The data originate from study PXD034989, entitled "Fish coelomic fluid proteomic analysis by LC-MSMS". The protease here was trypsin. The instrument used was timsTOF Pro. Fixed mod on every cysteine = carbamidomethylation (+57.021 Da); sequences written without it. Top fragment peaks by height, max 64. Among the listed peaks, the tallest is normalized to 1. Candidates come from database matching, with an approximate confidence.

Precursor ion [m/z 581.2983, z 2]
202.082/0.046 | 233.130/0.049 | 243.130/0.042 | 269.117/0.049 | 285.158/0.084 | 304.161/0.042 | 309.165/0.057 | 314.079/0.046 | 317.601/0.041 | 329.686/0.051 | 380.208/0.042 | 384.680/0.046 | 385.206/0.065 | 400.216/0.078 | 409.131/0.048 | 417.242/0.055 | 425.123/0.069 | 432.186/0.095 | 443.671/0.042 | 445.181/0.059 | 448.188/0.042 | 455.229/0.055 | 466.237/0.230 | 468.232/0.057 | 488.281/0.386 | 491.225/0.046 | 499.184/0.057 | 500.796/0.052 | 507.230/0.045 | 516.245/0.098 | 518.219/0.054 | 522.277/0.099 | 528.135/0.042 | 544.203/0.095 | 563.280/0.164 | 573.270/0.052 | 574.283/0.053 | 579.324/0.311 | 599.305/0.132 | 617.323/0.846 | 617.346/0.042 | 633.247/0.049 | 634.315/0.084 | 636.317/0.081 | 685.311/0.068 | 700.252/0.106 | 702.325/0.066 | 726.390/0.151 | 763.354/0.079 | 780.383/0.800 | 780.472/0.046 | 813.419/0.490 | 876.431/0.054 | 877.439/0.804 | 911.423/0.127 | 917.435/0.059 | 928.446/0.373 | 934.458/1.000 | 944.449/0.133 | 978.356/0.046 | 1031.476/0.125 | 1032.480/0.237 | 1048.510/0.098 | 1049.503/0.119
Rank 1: INGPYEALER, possible; else LNGPYEALER, possible
These differ only by I and L, which have the same mass.
What each peak is, assuming the first:
- 243.130: internal LE
- 285.158: b3
- 304.161: y2
- 309.165: y5^2+
- 400.216: y3-17
- 417.242: y3
- 432.186: internal NGPY
- 488.281: y4
- 516.245: y9-17^2+
- 574.283: internal PYEAL
- 599.305: y5-18
- 617.323: y5
- 763.354: y6-17
- 780.383: y6
- 877.439: y7
- 917.435: y8-17
- 934.458: y8
- 1031.476: y9-17
- 1048.510: y9